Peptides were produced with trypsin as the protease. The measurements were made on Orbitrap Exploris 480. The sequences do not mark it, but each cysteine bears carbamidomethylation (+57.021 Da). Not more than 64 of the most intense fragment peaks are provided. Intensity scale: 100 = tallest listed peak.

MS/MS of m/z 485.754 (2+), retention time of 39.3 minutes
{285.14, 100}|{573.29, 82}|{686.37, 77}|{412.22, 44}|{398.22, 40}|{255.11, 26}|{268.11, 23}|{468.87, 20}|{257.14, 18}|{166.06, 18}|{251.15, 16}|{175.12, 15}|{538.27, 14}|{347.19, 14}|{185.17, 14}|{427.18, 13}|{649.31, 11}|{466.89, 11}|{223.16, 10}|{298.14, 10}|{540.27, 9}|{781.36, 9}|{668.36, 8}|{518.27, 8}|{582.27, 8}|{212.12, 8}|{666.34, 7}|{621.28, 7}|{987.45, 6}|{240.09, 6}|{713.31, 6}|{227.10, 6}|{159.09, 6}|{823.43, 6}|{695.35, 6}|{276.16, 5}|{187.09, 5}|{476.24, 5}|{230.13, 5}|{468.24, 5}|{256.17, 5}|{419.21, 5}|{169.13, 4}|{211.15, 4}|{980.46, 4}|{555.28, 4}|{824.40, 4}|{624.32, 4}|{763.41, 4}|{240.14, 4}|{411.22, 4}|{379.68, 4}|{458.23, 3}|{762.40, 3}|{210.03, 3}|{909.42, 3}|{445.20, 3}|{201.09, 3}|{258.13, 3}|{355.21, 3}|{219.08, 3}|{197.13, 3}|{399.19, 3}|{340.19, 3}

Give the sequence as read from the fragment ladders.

Precursor: m/z 485.754; charge: 2+; neutral mass: 969.493 Da.

y ladder, starting at 19.018 for water plus a proton, read from the C-terminus:
y2 276.16: +257.14 = maybe E + K, or R + T; order not shown
y3 347.19: +71.03 = A
y4 476.24: +129.05 = E
y5 573.29: +97.05 = P
y6 686.37: +113.08 = L/I
y7 823.43: +137.06 = H
From the final y ion to the full peptide (MH+): 147.07 = F

b ladder, starting at 1.007 for a proton, read from the N-terminus:
b2 285.14: +284.13 = maybe F + H; order not shown
b3 398.22: +113.08 = L/I
b5 624.32: +226.10 = maybe E + P; order not shown
b6 695.35: +71.03 = A
b7 824.40: +129.05 = E
Last b ion to whole peptide (MH+, less water): 128.09 = K

Match: FHLPEAEK, calculated mass 969.492 Da. Telling L from I takes more than these masses.

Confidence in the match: secure
Peak labels: y2 (276.16); y3 (347.19); y4 (476.24); y5 (573.29); y6 (686.37); y7 (823.43); y7^2 (412.22); b2 (285.14); b3 (398.22); b5 (624.32); b6 (695.35); b7 (824.40); y4-18 (458.23); y5-18 (555.28); y6-18 (668.36); a2 (257.14); internal EA (201.09); internal LP (211.15); internal HL-28 (223.16); internal PE (227.10); internal HL (251.15); internal PEA (298.14); internal LPE (340.19); internal LPEA (411.22); internal PEAE (427.18)
Probably co-isolated: AWM[Oxidation]AAQDQPHER, charge 3, m/z 485.89; its peaks: y1 (175.12); b2 (258.13); y4 (538.27); y5 (666.34); y6 (781.36); y7 (909.42); y8 (980.46)